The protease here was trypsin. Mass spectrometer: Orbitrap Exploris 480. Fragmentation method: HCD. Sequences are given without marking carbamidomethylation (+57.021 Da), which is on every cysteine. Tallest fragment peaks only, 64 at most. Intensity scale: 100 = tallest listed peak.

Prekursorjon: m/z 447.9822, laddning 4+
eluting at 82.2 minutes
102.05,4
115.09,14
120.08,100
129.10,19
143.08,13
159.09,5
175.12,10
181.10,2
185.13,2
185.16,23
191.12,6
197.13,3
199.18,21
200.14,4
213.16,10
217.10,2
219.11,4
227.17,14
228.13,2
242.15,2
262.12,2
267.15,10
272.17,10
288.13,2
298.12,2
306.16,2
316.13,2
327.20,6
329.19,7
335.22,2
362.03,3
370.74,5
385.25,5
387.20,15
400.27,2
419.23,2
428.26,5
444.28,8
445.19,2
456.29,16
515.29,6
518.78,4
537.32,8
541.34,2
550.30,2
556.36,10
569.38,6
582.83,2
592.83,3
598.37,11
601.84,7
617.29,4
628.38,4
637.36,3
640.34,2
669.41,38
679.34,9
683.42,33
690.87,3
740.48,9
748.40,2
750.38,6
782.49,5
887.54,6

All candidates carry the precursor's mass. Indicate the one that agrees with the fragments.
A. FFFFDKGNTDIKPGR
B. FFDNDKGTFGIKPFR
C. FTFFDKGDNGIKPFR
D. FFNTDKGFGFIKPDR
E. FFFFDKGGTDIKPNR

It's D: FFNTDKGFGFIKPDR. Series b and y, matched ions: 2 for A, 2 for B, 2 for C, 9 for D and 1 for E.

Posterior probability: 99%
Peak annotations: imm(F) (120.08), y1 (175.12), int. GFG (262.12), a2 (267.15), y3 (387.20), y4 (515.29), y9(2+) (518.78), y10(2+) (582.83), y5 (628.38), y11(2+) (640.34), y12(2+) (690.87), b13(2+) (750.38)
Looks chimeric with: AAEWFALGVKPR, charge 3, m/z 448.92; its peaks: b2 (143.08), y2 (272.17), y3 (400.27), y5 (556.36), y7 (740.48), y8 (887.54)